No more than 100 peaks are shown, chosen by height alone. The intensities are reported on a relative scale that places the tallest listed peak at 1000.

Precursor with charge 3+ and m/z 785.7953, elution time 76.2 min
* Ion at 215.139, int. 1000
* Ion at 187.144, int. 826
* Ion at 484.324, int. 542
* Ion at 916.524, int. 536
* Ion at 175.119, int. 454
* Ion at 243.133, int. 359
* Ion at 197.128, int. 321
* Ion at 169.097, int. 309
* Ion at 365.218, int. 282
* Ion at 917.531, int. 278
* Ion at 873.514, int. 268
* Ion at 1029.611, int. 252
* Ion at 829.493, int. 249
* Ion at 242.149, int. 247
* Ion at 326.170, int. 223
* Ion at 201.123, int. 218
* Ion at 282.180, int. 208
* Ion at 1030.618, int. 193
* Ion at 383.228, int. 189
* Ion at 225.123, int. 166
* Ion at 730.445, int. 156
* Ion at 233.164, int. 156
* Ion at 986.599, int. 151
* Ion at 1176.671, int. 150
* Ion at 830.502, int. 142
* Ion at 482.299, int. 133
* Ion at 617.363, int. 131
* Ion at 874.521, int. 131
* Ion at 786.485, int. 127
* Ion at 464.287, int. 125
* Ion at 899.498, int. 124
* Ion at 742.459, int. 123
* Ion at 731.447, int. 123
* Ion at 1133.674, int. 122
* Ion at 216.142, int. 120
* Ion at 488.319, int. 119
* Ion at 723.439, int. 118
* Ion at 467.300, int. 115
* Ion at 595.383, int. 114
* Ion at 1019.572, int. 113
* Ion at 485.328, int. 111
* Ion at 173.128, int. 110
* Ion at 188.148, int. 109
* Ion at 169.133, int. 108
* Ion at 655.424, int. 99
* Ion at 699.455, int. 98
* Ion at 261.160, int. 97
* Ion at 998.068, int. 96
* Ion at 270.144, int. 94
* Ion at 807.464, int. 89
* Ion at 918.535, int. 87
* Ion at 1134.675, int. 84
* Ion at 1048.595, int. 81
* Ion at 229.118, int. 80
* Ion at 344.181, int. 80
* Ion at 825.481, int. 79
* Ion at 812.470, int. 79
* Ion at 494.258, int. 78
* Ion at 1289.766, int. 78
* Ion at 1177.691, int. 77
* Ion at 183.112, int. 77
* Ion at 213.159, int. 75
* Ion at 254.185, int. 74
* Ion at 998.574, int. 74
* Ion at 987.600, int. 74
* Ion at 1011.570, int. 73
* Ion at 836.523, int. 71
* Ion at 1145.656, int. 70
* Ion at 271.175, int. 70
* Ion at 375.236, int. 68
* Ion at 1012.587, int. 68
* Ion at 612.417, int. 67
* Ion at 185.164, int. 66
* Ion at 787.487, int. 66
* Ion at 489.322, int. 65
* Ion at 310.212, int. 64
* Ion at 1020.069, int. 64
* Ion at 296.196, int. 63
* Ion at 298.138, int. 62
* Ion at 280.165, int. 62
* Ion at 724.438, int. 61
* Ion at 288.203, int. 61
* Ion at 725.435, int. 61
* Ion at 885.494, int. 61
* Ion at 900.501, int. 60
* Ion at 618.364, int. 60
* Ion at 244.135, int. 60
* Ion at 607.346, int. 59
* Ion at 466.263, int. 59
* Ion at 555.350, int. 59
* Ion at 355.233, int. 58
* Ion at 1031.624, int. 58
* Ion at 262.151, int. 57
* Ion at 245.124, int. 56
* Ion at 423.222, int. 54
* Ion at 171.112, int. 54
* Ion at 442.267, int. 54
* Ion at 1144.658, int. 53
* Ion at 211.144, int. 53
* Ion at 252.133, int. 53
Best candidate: ELTPAITVLQLFLSSSK(carb)PVLR - 0.90
Monoisotopic mass: 2354.3573 Da
Precursor error: +2.9 ppm
Bond coverage: 13 of 20
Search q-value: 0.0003
Measured neutral mass: 2354.364 Da
Fragment annotation: a2+ at 215.139; y4+ at 484.324; y8+ at 916.524; y1+ at 175.119; b2+ at 243.133; internal-PV at 197.128; internal-PA at 169.097; y8+ M+1 at 917.531; y9+ at 1029.611; y7+ at 829.493; internal-LQ at 242.149; b3-H2O+ at 326.170; internal-TV at 201.123; internal-PAI at 282.180; y9+ M+1 at 1030.618; internal-LTPA at 383.228; b2-H2O+ at 225.123; internal-LF-CO at 233.164; y10+ at 1176.671; y7+ M+1 at 830.502; internal-PAITV at 482.299; y8-NH3+ at 899.498; y6+ at 742.459; a2+ M+1 at 216.142; y4-NH3+ at 467.300; internal-PAITVL at 595.383; y4+ M+1 at 485.328; internal-TV-CO at 173.128; internal-PV-CO at 169.133; y5+ at 655.424; internal-LF at 261.160; internal-TPA at 270.144; b8-H2O+ at 807.464; y8+ M+2 at 918.535; b10-H2O+ at 1048.595; b3+ at 344.181; b8+ at 825.481; y7-NH3+ at 812.470; b5-H2O+ at 494.258; y11+ at 1289.766; internal-TV-H2O at 183.112; internal-VL at 213.159; y2-NH3+ at 271.175; y9-NH3+ at 1012.587; internal-VL-CO at 185.164; internal-PVL at 310.212; y2+ at 288.203; y8-NH3+ M+1 at 900.501; b2+ M+1 at 244.135; b6-H2O+ at 607.346; internal-LQL at 355.233; y9+ M+2 at 1031.624; b4-H2O+ at 423.222; internal-TVLQ at 442.267; internal-TPA-H2O at 252.133

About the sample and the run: Proteolytic enzyme: trypsin. Fragmentation | HCD.